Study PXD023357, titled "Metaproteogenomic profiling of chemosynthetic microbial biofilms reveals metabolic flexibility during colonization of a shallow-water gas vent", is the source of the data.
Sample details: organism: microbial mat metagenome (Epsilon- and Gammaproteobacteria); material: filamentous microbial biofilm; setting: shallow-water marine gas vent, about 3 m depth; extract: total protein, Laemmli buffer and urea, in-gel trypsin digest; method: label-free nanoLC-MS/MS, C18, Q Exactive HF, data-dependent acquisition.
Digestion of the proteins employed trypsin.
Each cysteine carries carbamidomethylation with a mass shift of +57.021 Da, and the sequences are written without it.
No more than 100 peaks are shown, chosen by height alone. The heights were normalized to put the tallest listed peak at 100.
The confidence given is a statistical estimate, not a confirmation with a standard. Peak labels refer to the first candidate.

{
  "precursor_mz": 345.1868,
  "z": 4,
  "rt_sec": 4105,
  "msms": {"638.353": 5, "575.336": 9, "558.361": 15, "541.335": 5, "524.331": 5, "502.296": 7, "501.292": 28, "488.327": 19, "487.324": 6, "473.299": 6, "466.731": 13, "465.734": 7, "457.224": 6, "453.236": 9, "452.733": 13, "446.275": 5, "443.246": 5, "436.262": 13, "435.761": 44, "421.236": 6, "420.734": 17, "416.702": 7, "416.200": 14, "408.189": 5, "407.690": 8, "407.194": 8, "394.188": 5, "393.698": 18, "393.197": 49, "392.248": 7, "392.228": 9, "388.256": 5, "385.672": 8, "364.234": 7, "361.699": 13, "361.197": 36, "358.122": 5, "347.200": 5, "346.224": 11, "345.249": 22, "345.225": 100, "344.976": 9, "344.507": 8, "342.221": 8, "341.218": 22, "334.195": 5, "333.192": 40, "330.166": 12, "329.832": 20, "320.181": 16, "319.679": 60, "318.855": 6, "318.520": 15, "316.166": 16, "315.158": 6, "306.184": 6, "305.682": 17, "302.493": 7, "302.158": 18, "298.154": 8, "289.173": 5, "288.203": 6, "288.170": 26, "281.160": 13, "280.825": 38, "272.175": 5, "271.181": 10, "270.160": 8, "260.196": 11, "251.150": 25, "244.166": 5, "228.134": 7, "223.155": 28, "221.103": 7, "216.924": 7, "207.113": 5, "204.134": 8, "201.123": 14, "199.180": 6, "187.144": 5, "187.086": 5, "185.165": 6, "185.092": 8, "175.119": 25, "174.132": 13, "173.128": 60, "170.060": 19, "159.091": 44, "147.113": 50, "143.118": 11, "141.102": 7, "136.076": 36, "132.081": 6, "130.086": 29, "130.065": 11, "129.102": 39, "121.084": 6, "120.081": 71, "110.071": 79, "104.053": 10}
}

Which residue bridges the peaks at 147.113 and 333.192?
The difference is 186.079, which corresponds to tryptophan (W), residue mass 186.079.

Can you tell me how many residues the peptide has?
A total of 10 residues.

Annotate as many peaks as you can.
  147.113 y1 +K
  333.192 y2 +W
  446.275 y3 +I
  251.150 b2 +HI
  364.234 b3 +L
  501.292 b4 +H
  638.353 b5 +H
  319.679 b5++
  393.197 b6++ +M(+15.99)
  466.731 b7++ +F
  129.102 y1-H2O
  130.086 y1-NH3
  316.166 y2-NH3
  575.336 y4-H2O
  223.155 a2
  473.299 a4
  104.053 imm(M)
  110.071 imm(H)
  120.081 imm(F)
  159.091 imm(W)
  121.084 imm(F) isotope
  320.181 b5++ isotope
  334.195 y2 isotope
  393.698 b6++ isotope
  502.296 b4 isotope

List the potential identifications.
HILHHM(+15.99)FIWK (confidence 99%)

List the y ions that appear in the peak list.
y1, y2 and y3.

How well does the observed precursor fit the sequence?
The expected m/z is 345.1867, making the error +0.4 ppm.

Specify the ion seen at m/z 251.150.
The signal at m/z 251.150 is annotated b2: the first 2 residues (HI), charge 1+.

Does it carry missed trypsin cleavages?
No missed sites.